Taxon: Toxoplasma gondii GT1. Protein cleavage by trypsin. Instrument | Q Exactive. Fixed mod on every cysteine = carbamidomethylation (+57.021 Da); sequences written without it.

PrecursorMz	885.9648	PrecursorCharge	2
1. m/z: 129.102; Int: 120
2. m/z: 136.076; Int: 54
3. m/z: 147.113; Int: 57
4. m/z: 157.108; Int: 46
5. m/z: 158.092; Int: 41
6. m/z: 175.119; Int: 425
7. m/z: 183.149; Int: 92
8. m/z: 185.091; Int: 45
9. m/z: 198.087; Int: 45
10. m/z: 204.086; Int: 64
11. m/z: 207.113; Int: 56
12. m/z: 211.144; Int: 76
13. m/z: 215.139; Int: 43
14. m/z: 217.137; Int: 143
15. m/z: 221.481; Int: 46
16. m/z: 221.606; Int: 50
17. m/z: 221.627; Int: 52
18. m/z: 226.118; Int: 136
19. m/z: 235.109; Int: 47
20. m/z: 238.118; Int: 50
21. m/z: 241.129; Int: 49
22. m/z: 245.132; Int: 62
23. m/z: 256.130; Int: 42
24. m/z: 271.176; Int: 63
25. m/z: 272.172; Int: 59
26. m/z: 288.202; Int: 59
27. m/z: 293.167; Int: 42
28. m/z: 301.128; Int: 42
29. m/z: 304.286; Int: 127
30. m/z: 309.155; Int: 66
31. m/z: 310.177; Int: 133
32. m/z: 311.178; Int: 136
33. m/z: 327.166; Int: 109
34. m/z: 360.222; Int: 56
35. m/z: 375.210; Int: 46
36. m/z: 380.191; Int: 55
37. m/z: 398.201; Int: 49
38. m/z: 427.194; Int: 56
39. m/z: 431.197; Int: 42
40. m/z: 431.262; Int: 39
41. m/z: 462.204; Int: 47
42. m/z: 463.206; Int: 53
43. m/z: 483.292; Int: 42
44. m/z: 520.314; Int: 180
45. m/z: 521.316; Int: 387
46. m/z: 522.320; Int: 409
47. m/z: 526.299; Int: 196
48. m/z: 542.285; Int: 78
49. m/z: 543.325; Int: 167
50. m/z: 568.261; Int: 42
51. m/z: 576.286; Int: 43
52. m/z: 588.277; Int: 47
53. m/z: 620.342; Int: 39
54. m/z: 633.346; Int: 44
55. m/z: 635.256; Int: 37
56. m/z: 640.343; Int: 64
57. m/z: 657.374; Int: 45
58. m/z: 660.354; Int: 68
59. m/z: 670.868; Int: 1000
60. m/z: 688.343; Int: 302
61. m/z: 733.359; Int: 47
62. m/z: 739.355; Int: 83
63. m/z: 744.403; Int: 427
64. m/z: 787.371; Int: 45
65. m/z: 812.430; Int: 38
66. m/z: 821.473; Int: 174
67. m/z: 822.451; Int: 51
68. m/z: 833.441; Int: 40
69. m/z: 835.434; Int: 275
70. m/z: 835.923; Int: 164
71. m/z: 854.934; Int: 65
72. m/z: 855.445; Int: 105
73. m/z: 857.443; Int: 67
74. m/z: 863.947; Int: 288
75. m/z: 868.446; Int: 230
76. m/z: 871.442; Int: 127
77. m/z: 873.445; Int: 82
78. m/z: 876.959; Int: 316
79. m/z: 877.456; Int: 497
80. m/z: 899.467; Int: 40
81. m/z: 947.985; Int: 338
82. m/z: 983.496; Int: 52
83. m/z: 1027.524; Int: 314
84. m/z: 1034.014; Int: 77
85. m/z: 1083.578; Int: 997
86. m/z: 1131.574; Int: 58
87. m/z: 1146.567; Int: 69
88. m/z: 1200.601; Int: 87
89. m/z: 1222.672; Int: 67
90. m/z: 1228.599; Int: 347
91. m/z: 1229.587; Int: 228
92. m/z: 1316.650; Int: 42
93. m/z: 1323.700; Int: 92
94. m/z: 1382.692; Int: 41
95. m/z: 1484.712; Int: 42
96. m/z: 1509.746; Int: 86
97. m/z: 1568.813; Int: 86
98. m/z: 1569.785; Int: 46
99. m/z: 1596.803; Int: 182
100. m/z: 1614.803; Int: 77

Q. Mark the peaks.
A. 175.119 = y1 +R, 288.202 = y2 +L, 543.325 = y5 +PGT, 657.374 = y6 +N, 744.403 = y7 +S, 873.445 = y8 +E, 1083.578 = y10 +PL, 542.285 = y10++, 620.342 = y11++ +R, 670.868 = y12++ +T, 245.132 = b2 +ML, 431.197 = b4 +GE, 688.343 = b6 +TR, 1027.524 = b9 +PLE, 1228.599 = b11 +SN, 1596.803 = b15, 157.108 = y1-H2O, 158.092 = y1-NH3, 271.176 = y2-NH3, 526.299 = y5-NH3, 640.343 = y6-NH3, 1323.700 = y12-NH3, 1509.746 = y14-NH3, 733.359 = b14-H2O++, 217.137 = a2, 660.354 = a6, 1200.601 = a11, 1568.813 = a15, 876.959 = p-H2O++, 877.456 = p-NH3++, 183.149 = int(PL-CO), 211.144 = int(PL), 215.139 = int(TL), 238.118 = int(PGT-H2O), 256.130 = int(PGT)

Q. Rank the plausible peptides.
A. MLGETRPLESNPGTLR (confidence 99%)

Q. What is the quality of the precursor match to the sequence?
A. Expected m/z 885.9620; deviation +3.2 ppm.

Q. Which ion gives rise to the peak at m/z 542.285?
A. For m/z 542.285, the assignment is y10++: the last 10 residues (PLESNPGTLR), charge 2+.

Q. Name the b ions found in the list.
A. b2, b4, b6, b9, b11 and b15.